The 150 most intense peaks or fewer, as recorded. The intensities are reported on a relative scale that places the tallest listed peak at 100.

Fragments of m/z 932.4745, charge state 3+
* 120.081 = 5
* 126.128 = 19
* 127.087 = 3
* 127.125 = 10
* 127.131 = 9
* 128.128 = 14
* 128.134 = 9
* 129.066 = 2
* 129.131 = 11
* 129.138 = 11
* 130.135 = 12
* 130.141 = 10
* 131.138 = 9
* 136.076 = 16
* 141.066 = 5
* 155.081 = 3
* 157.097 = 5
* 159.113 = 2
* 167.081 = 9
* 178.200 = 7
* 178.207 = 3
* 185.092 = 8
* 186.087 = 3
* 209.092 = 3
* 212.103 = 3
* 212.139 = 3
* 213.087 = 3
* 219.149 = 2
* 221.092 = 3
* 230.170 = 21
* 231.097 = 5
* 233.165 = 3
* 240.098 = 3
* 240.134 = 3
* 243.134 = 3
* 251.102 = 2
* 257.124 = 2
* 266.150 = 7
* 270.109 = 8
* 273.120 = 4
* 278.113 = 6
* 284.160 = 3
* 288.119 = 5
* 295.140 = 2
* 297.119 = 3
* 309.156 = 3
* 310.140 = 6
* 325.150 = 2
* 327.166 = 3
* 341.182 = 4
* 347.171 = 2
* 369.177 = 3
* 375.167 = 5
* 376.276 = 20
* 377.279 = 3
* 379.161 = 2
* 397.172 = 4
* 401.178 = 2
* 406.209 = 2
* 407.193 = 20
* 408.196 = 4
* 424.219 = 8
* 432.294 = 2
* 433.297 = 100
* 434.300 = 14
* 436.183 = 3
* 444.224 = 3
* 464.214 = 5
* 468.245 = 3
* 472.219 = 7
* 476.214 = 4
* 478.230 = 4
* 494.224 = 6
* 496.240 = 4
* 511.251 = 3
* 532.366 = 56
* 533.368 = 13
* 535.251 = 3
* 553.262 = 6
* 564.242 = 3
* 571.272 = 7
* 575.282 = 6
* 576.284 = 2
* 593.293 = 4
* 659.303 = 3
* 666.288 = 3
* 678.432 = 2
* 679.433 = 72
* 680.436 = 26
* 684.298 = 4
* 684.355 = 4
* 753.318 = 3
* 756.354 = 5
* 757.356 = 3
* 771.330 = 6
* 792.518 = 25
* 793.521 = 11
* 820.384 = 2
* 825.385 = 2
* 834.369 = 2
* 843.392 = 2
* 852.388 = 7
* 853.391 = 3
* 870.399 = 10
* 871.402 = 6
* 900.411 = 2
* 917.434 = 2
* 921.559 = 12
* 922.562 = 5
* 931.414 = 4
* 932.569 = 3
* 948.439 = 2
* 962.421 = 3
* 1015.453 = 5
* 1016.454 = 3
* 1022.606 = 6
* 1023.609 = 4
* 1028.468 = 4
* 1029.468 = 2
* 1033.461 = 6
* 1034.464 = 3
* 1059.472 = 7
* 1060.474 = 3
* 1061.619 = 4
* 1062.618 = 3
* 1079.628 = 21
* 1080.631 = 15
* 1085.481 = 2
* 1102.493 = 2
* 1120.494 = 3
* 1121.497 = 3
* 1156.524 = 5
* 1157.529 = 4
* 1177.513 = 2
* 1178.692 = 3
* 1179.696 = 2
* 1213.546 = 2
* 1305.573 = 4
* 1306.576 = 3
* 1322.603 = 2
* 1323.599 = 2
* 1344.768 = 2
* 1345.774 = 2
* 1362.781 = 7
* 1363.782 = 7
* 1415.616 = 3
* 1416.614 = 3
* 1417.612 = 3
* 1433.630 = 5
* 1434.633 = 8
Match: YGGPPPDSVYSGQQPSVGTEIFVGK[+229.1629], probability 99%
Chemical formula: C124[13C]4H192N29[15N]O40; Calculated monoisotopic mass: 2794.4017 Da; Share of listed intensity explained: 83%; Backbone bonds with an ion: 21 of 24; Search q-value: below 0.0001; Source protein: Heterogeneous nuclear ribonucleoprotein Q (Syncrip, Q7TMK9); Protein positions: 144-168; Protein's organism: Mus musculus; Neutral mass: 2794.402 Da; Order taken from the database: Y1-G2, P6-D7, P15-S16
Ion assignments: 433.297 y_2, 679.433 y_4, 532.366 y_3, 680.436 y_4 13C, 792.518 y_5, 230.170 intact tag, 1079.628 y_8, 407.193 int(PPPD), 376.276 y_1, 126.128 tag reporter, 136.076 imm(Y), 1080.631 y_8 13C, 128.128 tag reporter, 434.300 y_2 13C, 533.368 y_3 13C, 921.559 y_6, 130.135 tag reporter, 793.521 y_5 13C, 129.138 tag reporter, 129.131 tag reporter, 870.399 b_9, 127.125 tag reporter, 130.141 tag reporter, 167.081 int(PS-H2O), 127.131 tag reporter, 128.134 tag reporter, 131.138 tag reporter, 1434.633 b_14 13C, 270.109 int(GTE-H2O), 185.092 int(PS), 852.388 b_9-H2O, 472.219 b_5, 571.272 int(PSVGTE), 1362.781 y_11, 266.150 int(PSV-H2O), 1363.782 y_11 13C, 1033.461 b_10, 1022.606 y_7, 771.330 b_8, 494.224 int(PPPDS), 310.140 int(PPD), 278.113 b_3, 871.402 b_9 13C, 1433.630 b_14, 231.097 int(TE), 120.081 imm(F), 375.167 b_4, 288.119 int(GTE), 1015.453 b_10-H2O, 157.097 int(VG), 922.562 y_6 13C, 684.298 b_7, 1305.573 b_13, 593.293 int(PPPDSV), 341.182 int(PSVG), 273.120 int(SGQ), 1061.619 y_8-H2O, 397.172 int(PPDS), 1023.609 y_7 13C, 408.196 int(PPPD) 13C, 496.240 int(PPDSV), 212.103 int(GGP), 221.092 b_2, 1034.464 b_10 13C, 853.391 b_9-H2O 13C, 1121.497 b_11 13C, 186.087 int(GQ), 1416.614 b_14-NH3, 1062.618 y_8-H2O 13C, 1306.576 b_13 13C, 436.183 int(YSGQ), 127.087 int(GP-CO), 213.087 int(PD), 377.279 y_1 13C, 659.303 int(PPDSVY), 1120.494 b_11, 444.224 a_5, 1178.692 y_9, 155.081 int(GP), 243.134 int(EI), 1016.454 b_10-H2O 13C, 284.160 int(PSV), 309.156 int(GGPP), 666.288 b_7-H2O, 1417.612 b_14-NH3 13C, 753.318 b_8-H2O, 1415.616 b_14-H2O, 401.178 int(SGQQ), 1102.493 b_11-H2O, 1177.513 b_12, 1344.768 y_11-H2O, 251.102 int(YS), 1345.774 y_11-H2O 13C, 257.124 int(QQ), 1179.696 y_9 13C, 347.171 a_4

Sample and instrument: The biological material was derived from Mus musculus. Cleaved with trypsin. The instrument was Orbitrap Fusion Lumos, and the fragmentation method was HCD.